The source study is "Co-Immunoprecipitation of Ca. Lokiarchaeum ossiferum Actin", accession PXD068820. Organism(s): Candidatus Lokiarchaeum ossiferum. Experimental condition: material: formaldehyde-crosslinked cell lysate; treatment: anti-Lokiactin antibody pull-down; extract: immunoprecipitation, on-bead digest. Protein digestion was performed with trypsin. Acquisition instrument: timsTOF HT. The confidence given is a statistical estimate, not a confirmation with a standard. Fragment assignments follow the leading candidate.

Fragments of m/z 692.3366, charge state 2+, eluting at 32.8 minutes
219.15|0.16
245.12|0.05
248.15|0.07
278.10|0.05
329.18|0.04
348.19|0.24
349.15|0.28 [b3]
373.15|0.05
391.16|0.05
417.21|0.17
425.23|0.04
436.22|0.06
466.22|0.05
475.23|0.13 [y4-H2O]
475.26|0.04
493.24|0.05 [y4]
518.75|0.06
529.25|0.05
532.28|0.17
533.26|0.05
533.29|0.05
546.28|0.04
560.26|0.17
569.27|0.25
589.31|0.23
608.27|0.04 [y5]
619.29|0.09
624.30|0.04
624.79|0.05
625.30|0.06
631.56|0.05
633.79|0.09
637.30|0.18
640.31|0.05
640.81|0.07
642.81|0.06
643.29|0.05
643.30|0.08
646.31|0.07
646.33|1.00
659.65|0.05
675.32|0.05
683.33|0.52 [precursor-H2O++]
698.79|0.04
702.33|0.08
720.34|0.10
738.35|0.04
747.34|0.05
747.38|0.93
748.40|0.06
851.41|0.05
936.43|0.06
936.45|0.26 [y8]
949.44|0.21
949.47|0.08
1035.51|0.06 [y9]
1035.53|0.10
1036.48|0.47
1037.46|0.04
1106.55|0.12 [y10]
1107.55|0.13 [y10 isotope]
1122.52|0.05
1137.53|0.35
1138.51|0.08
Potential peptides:
1. NYAVSQIDTMNK, probability 0.90
Modifications: none; Monoisotopic mass: 1382.6500 Da; Precursor mass error: +6.2 ppm; Intensity explained: 19%; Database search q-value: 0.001; Source protein: Isoleucine--tRNA ligase (NEF87_004628, A0ABY6HXU0); Location: 120-131; Observed mass: 1382.659 Da